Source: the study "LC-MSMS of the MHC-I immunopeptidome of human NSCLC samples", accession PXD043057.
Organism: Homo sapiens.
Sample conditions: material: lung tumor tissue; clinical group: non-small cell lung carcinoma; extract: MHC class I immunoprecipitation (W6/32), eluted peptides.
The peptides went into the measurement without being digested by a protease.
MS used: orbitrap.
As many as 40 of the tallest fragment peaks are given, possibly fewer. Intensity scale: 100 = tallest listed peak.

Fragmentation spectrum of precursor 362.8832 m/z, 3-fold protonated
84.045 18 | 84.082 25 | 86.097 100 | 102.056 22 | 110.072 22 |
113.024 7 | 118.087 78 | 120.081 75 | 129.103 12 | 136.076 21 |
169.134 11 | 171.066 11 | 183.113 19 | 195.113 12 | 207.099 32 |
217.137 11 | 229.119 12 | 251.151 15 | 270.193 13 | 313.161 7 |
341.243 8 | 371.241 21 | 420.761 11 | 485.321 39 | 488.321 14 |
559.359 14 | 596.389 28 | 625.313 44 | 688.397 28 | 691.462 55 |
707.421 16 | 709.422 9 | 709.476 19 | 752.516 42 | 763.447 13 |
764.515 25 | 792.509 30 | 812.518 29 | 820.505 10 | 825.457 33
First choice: RLTPKLMEV 0.99
Mods: none
Elemental formula: C48H87N13O13S
Precursor error: +1.0 ppm
Bond coverage: 6 of 8
Source protein: Eukaryotic translation initiation factor 3 subunit H (EIF3H, O15372)
Taxon: Homo sapiens
Residues the ladder does not order: R1-L2, P4-K5
Peak labels: y1 at 118.087; b2 at 270.193; b3 at 371.241; b5 at 596.389; b6 at 709.476; b7^2 at 420.761; y2-18 at 229.119; b6-18 at 691.462; Imm-E-18 at 84.045; Imm-K-17 at 84.082; Imm-L/I at 86.097; Imm-E at 102.056